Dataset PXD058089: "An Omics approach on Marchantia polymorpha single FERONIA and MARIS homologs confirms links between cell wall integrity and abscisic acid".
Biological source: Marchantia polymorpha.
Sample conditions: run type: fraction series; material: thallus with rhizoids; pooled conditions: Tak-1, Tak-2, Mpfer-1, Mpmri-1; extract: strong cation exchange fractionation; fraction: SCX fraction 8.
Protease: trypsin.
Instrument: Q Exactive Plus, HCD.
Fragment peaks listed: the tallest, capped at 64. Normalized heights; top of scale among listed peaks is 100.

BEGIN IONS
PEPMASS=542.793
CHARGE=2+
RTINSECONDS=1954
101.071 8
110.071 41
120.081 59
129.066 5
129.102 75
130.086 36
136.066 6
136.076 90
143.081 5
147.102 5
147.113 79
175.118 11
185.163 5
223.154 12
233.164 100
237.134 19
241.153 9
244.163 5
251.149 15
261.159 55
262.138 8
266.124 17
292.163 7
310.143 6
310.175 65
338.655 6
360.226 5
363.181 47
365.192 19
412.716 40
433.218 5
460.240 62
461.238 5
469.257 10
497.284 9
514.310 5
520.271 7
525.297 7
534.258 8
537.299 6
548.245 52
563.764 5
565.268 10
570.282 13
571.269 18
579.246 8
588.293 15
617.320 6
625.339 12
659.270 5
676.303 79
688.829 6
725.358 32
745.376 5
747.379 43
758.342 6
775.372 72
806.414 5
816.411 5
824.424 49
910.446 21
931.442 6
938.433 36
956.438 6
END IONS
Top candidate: FIVHQPTDK
Posterior probability: 99%
Elemental formula: C50H77N13O14; Monoisotopic mass: 1083.5713 Da; Bond coverage: 8 of 8; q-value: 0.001; From protein: Ribulose bisphosphate carboxylase small subunit, chloroplastic (RBCS, A0A176WD83); Neutral mass: 1083.571 Da; Termini: one end was not made by the enzyme; Residues whose order the peaks leave open: none
Interpreted peaks:
a2+ 233.164
y1+ 147.113
y1-H2O+ 129.102
y4+ 460.240
immonium F 120.081
b2+ 261.159
y7+ 824.424
y3+ 363.181
immonium H 110.071
y7++ 412.716
y1-NH3+ 130.086
y6+ 725.358
VH internal 237.134
VHQ internal 365.192
y5-NH3+ 571.269
HQ internal 266.124
y5+ 588.293
y5-H2O+ 570.282
b5+ 625.339
y8++ 469.257
b4+ 497.284
y2+ 262.138
immonium Q 101.071
b3+ 360.226
b7-NH3+ 806.414